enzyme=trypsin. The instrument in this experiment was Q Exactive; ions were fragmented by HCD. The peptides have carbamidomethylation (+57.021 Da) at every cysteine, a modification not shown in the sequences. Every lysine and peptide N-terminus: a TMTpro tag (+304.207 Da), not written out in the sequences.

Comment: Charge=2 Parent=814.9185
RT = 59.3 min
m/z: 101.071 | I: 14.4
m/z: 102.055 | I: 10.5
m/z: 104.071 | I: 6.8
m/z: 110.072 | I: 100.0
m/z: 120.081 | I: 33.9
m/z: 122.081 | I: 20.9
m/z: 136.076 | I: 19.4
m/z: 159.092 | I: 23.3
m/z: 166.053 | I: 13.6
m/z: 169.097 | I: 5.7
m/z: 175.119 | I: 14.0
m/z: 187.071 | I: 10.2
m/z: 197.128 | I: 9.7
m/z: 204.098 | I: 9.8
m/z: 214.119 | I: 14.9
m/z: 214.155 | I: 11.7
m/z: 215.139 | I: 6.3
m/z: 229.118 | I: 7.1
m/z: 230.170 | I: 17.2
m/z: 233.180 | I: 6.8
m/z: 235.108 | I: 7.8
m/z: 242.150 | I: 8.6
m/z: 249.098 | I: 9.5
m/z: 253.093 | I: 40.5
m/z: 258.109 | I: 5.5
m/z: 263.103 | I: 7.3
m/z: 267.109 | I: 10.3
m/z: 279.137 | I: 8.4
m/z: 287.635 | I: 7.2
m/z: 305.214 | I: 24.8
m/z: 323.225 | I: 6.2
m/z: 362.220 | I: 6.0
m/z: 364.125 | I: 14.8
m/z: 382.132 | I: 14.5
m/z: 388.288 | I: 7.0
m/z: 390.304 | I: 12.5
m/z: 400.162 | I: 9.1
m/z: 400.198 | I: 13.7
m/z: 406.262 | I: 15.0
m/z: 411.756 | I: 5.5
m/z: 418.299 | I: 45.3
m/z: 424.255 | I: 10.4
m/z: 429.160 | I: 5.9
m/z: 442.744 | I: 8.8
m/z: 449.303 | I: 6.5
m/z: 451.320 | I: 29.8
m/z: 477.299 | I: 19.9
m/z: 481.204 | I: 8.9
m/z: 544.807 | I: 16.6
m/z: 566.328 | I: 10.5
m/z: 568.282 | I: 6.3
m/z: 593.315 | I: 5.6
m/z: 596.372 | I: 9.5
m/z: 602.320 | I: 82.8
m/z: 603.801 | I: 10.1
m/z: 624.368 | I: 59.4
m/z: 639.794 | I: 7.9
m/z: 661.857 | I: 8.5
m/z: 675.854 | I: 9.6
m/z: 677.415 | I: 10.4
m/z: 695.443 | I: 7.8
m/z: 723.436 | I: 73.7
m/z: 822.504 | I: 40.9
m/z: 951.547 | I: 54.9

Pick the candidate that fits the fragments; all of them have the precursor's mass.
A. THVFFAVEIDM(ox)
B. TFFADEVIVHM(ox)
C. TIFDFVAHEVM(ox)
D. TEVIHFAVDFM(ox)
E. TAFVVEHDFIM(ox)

Answer: E
b and y ions matched: 2 for A, 2 for B, 2 for C, 2 for D and 11 for E.

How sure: 0.99
Identified fragments:
102.055,imm(E)
110.072,imm(H)
120.081,imm(F)
166.053,y1
215.139,y2-CH4SO
229.118,int(VE)
235.108,int(DF-CO)
249.098,int(EH-H2O)
253.093,int(HD)
263.103,int(DF)
267.109,int(EH)
279.137,y2
305.214,tag ion
400.162,int(HDF)
406.262,b1
449.303,a2
477.299,b2
481.204,int(VEHD)
544.807,b7^2+
593.315,b8-H2O^2+
596.372,a3
602.320,b8^2+
624.368,b3
675.854,b9^2+
695.443,a4
723.436,b4
822.504,b5
951.547,b6